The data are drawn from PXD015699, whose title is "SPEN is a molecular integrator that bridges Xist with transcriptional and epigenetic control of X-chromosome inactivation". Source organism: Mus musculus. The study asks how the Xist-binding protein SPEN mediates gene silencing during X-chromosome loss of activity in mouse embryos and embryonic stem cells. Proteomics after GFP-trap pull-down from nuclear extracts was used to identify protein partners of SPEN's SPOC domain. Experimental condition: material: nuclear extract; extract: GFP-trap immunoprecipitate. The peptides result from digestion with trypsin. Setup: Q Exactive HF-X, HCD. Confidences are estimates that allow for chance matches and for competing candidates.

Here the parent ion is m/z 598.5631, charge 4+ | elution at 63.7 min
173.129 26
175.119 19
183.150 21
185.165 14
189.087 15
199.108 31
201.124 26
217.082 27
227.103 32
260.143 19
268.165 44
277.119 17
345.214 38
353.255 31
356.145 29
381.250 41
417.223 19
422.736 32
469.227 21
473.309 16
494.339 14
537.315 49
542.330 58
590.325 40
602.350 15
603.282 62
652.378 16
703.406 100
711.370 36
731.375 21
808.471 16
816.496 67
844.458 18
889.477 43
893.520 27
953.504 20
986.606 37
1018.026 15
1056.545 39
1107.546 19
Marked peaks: 345.214 (y3 +PTK), 473.309 (y4 +K), 602.350 (y5 +E), 703.406 (y6 +T), 889.477 (y7 +W), 1107.546 (y9 +SM), 953.504 (y16++), 1018.026 (y17++ +E), 711.370 (y18+++ +P), 260.143 (b2 +MK), 356.145 (internal PEE), 469.227 (internal PEEL)
Rank 1: MKPEELVSKELSMWTEKPTK [90%]
PTMs: none | Molecular formula: C106H175N25O33S2 | Error: +0.3 ppm | Matched intensity: 30% | Cleavages seen: 9 of 19 | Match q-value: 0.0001 | Source protein: Death-inducer obliterator 1 (Dido1, Q8C9B9) | Location: 754-773 | Species: Mus musculus | Observed mass: 2390.223 Da | Order not shown by the fragments: M1-K2, E5-L11, S12-M13, P18-K20
Probably mixed in: ISEMEEELKMLPDLKADNQR (4+), giving 175.119 (y1), 201.124 (b2), 417.223 (y3), 603.282 (y5), 731.375 (y6), 844.458 (y7), 1056.545 (y9)